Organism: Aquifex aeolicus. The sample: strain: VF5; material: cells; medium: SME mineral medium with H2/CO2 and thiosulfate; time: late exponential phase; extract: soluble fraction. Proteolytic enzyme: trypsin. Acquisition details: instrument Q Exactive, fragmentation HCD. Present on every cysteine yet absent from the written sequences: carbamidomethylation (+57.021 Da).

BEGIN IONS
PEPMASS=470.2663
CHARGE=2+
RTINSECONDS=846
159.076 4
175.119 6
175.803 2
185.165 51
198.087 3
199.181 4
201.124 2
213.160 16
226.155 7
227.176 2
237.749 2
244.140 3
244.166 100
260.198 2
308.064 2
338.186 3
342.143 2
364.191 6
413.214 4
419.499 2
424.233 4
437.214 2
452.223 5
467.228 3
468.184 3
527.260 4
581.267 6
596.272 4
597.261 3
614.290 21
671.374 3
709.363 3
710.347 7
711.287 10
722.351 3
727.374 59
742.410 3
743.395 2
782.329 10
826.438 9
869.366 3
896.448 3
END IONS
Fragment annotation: 413.214 (y3 +HEK), 527.260 (y4 +N), 614.290 (y5 +S), 727.374 (y6 +I), 364.191 (y6 2+), 826.438 (y7 +V), 213.160 (b2 +LV), 597.261 (y5-NH3), 709.363 (y6-H2O), 710.347 (y6-NH3), 185.165 (a2), 201.124 (int(IS)), 452.223 (int(ISNH)), 468.184 (int(SNHE))
Call: LVISNHEK 0.99
Modified residues: none; Calculated monoisotopic mass: 938.5185 Da; Share of listed intensity explained: 49%; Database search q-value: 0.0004